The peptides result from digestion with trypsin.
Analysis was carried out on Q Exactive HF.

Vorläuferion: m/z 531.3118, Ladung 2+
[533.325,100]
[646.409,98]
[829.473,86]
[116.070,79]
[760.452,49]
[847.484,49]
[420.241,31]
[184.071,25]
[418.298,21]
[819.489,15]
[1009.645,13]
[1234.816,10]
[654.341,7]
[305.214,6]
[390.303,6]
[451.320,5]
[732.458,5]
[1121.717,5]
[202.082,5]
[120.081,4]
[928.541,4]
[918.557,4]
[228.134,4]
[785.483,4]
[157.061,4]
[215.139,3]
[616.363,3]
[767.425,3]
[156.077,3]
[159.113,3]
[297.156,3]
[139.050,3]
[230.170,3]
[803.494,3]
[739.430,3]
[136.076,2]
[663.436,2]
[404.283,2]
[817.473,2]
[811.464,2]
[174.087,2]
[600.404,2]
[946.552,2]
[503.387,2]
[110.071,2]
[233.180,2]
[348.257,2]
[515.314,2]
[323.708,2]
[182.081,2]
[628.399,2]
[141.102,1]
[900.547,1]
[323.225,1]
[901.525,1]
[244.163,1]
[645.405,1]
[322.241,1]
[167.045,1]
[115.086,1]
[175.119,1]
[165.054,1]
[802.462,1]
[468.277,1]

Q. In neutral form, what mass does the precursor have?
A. Evaluating 2 × (m/z − 1.00728) gives 1060.609 Da.

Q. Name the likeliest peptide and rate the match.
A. (tmtpro)-DLLNSVP
Confidence: almost certain
Lower-ranked matches: none close

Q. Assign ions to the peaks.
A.
ion	m/z
b2	533.325
b3	646.409
b5-18	829.473
y1	116.070
b4	760.452
b5	847.484
b1	420.241
int NS-18	184.071
a5	819.489
cleaved tag	305.214
a4	732.458
int NS	202.082
b6-18	928.541
a6	918.557
int LN	228.134
y2	215.139
int NS-28	174.087
b6	946.552
b2-18	515.314
b3-18	628.399